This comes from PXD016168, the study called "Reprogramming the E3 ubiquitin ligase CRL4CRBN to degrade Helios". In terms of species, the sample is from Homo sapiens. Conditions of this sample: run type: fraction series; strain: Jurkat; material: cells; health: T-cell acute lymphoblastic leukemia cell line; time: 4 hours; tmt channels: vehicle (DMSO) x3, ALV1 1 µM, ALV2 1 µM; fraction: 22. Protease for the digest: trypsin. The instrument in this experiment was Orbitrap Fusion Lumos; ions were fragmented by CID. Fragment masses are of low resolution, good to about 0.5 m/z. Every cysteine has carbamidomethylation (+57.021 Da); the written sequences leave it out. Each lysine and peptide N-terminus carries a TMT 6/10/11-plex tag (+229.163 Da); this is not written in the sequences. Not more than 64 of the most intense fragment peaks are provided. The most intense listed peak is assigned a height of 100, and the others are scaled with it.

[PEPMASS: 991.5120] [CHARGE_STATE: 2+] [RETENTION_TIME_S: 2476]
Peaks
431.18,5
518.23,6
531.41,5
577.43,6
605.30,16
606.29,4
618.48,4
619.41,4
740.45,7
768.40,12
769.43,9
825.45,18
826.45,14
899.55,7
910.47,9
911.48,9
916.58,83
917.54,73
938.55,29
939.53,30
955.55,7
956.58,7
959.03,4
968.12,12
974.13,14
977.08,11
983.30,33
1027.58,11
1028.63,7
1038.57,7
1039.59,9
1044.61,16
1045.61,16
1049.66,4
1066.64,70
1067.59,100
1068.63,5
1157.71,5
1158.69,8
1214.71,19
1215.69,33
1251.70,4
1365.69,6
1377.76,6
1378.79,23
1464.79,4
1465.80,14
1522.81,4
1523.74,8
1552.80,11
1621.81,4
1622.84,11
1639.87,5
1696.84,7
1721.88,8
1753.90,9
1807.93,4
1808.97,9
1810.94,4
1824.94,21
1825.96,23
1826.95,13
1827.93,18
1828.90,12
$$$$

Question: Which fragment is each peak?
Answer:
531.41 y5
618.48 y6
916.58 y9
1044.61 y10
1157.71 y11
1214.71 y12
1377.76 y13
1464.79 y14
431.18 b3
518.23 b4
605.30 b5
768.40 b6
825.45 b7
938.55 b8
1066.64 b9
1522.81 b14
1807.93 b17
899.55 y9-NH3
1027.58 y10-NH3
1049.66 b9-NH3
577.43 a5
740.45 a6
910.47 a8
1038.57 a9
606.29 b5 isotope
1028.63 y10-NH3 isotope

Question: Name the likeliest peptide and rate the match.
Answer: GGSSSYGLQPSNSAVVSR, probability 0.99